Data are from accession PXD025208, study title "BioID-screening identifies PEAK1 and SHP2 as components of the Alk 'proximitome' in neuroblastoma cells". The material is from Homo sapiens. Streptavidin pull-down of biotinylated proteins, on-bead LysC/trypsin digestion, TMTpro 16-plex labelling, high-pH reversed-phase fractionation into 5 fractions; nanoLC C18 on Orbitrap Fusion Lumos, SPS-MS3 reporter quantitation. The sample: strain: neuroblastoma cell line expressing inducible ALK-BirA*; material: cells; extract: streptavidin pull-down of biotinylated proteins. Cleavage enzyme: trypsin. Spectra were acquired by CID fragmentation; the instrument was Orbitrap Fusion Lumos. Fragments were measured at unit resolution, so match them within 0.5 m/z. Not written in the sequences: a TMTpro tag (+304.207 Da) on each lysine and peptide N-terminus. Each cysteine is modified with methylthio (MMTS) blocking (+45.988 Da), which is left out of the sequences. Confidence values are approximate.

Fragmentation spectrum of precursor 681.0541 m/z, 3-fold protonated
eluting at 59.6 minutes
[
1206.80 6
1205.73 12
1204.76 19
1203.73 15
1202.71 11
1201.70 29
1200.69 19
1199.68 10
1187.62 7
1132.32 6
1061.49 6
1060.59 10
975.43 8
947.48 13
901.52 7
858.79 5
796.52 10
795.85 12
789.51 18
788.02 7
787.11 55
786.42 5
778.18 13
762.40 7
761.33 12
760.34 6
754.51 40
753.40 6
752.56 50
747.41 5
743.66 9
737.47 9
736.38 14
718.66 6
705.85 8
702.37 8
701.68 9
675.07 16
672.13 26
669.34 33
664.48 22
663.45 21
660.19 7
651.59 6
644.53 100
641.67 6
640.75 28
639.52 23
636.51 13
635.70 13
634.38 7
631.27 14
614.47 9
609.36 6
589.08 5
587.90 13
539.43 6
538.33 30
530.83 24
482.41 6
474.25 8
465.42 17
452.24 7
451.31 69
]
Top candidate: GP(+15.99)QVSSALNLDTSK - 0.70
Observed mass: 2040.140 Da
Ion assignments: 644.53 -> b10(2+), 451.31 -> y1, 787.11 -> b13-H2O(2+), 752.56 -> b12(2+), 754.51 -> y4, 538.33 -> y2, 530.83 -> b8(2+), 639.52 -> y3, 789.51 -> b5, 465.42 -> b7-H2O(2+), 736.38 -> y4-H2O, 635.70 -> b10-H2O(2+), 587.90 -> b9(2+), 947.48 -> b7, 795.85 -> b13(2+), 1060.59 -> b8, 743.66 -> b12-H2O(2+), 702.37 -> b4, 474.25 -> b7(2+), 452.24 -> y1 iso1, 1061.49 -> b8 iso1, 539.43 -> y2 iso1